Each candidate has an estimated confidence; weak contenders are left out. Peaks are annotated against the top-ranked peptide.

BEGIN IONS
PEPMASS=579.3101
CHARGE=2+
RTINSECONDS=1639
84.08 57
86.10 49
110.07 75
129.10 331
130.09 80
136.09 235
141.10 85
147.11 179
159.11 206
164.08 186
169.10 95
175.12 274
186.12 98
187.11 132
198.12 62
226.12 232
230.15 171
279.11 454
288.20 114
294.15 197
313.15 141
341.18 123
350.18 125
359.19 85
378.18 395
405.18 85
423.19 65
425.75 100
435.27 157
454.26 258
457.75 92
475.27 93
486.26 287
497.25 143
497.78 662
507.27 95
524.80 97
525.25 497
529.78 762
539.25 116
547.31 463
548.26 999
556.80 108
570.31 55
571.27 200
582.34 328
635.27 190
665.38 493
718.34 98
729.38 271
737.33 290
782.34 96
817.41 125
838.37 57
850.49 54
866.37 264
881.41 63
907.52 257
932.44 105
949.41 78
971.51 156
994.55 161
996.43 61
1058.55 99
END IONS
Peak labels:
- y(1)+ +R, 175.12
- y(2)+ +L, 288.20
- y(3)+ +F, 435.27
- y(4)+ +F, 582.34
- y(5)+ +M[Oxidation], 729.38
- y(6)++ +K[Carbamidomethyl], 457.75
- y(7)+ +G, 971.51
- y(7)++, 486.26
- y(8)+ +S, 1058.55
- y(8)++, 529.78
- b(2)+ +VS, 187.11
- y(5)-CH4SO+, 665.38
- y(6)-CH4SO+, 850.49
- y(6)-CH4SO++, 425.75
- y(7)-CH4SO+, 907.52
- y(7)-CH4SO++, 454.26
- y(8)-CH4SO+, 994.55
- y(8)-CH4SO++, 497.78
- b(2)-H2O+, 169.10
- b(3)-H2O+, 226.12
- a(2)+, 159.11
- precursor-CH4SO++, 547.31
- precursor-H2O++, 570.31
- imm(L/I), 86.10
Proposed sequence: VSGK[Carbamidomethyl]M[Oxidation]FFLR (high)
Theoretical neutral mass: 1156.6063 Da
Backbone bonds with an ion: 8 of 8
Measured neutral mass: 1156.606 Da
Order not shown by the fragments: none

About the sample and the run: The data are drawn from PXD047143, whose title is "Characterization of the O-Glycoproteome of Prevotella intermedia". Sample: Prevotella intermedia ATCC 25611 = DSM 20706. Conditions of this sample: strain: ATCC 25611. Digestion of the proteins employed trypsin. Recorded on Orbitrap Fusion Lumos.